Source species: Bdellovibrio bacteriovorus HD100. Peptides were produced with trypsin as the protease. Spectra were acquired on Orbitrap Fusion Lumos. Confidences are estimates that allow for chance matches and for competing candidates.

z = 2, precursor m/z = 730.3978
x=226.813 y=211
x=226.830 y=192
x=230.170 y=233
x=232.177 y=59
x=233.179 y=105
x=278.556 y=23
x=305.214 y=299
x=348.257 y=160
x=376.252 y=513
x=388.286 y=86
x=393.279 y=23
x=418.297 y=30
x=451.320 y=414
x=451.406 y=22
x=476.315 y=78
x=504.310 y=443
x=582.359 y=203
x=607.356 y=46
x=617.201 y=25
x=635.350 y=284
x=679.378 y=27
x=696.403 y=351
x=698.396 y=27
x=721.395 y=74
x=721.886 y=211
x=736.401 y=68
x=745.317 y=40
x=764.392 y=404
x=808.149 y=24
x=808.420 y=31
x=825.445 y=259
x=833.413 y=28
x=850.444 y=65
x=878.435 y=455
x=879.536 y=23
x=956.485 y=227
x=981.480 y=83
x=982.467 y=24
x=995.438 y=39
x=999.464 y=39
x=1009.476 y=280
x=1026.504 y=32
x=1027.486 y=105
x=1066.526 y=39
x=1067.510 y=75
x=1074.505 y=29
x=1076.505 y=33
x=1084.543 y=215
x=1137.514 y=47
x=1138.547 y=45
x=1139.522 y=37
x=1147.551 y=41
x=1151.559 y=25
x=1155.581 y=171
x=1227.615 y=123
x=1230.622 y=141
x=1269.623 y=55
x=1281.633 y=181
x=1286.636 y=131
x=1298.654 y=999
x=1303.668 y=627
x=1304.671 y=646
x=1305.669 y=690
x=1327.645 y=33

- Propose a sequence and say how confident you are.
  (tmtpro)-AQMENMK(tmtpro) [confident]

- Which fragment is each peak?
  y1	451.320
y2	582.359
y3	696.403
y4	825.445
y5	956.485
y6	1084.543
b1	376.252
b2	504.310
b3	635.350
b4	764.392
b5	878.435
b6	1009.476
y3-NH3	679.378
y4-NH3	808.420
y6-H2O	1066.526
y6-NH3	1067.510
a1	348.257
a2	476.315
a3	607.356
a4	736.401
a5	850.444
a6	981.480
prec-H2O²⁺	721.395
prec-NH3²⁺	721.886
tag ion	305.214

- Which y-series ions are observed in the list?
  y1, y2, y3, y4, y5 and y6.

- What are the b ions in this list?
  b1, b2, b3, b4, b5 and b6.

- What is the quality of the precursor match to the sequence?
  By calculation the m/z is 730.3983, which means an error of -0.7 ppm.

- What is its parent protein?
  Uncharacterized protein (Bd1719, Q6MMB7), residues 112 to 118.